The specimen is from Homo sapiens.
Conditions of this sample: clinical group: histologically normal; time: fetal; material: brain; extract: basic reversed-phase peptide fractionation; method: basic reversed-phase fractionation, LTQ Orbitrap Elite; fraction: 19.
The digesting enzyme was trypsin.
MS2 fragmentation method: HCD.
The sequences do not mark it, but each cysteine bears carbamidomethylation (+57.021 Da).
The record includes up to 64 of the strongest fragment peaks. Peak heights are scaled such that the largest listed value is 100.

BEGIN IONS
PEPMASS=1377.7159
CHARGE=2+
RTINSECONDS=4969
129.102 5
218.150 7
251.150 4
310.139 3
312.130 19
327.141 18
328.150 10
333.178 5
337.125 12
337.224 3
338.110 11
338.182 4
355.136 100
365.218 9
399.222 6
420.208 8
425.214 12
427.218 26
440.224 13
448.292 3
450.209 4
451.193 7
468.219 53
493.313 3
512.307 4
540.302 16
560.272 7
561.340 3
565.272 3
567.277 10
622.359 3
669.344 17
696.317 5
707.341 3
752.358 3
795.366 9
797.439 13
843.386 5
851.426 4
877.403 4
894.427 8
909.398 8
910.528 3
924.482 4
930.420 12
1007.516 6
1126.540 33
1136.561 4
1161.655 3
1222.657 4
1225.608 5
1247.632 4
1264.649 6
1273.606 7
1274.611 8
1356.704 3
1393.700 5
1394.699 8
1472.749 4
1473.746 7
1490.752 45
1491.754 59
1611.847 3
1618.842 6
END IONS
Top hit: [Carbamyl]-SSHLPTEVIEKPPAVPVSFEFSDAK, probability 90%
PTMs: carbamylation on the N-terminus; Intensity explained: 80%; Protein: Microtubule-associated protein 1B (MAP1B, P46821); Precursor neutral mass: 2753.417 Da; Order not shown by the fragments: S1-H3, T6-E7, P13-A14, P16-V17, A24-K25
Fragment annotation:
m/z 218.150: y2
m/z 333.178: y3
m/z 420.208: y4
m/z 567.277: y5
m/z 696.317: y6
m/z 843.386: y7
m/z 930.420: y8
m/z 1126.540: y10
m/z 1225.608: y11
m/z 1393.700: y13
m/z 1490.752: y14
m/z 1618.842: y15
m/z 355.136: b3
m/z 468.219: b4
m/z 565.272: b5
m/z 795.366: b7
m/z 894.427: b8
m/z 1007.516: b9
m/z 1136.561: b10
m/z 1264.649: b11
m/z 129.102: y1-H2O
m/z 1472.749: y14-H2O
m/z 337.125: b3-H2O
m/z 450.209: b4-H2O
m/z 1247.632: b11-NH3
m/z 1611.847: b15-NH3
m/z 327.141: a3
m/z 440.224: a4
m/z 251.150: int(HL)
m/z 310.139: int(PTE-H2O)
m/z 328.150: int(PTE)
m/z 338.182: int(SHL)
m/z 365.218: int(PPAV)
m/z 427.218: int(PTEV)
m/z 540.302: int(PTEVI)
m/z 560.272: int(PVSFE)
m/z 561.340: int(PPAVPV)
m/z 669.344: int(PTEVIE)
m/z 707.341: int(PVSFEF)
m/z 1394.699: y13 isotope
m/z 1491.754: y14 isotope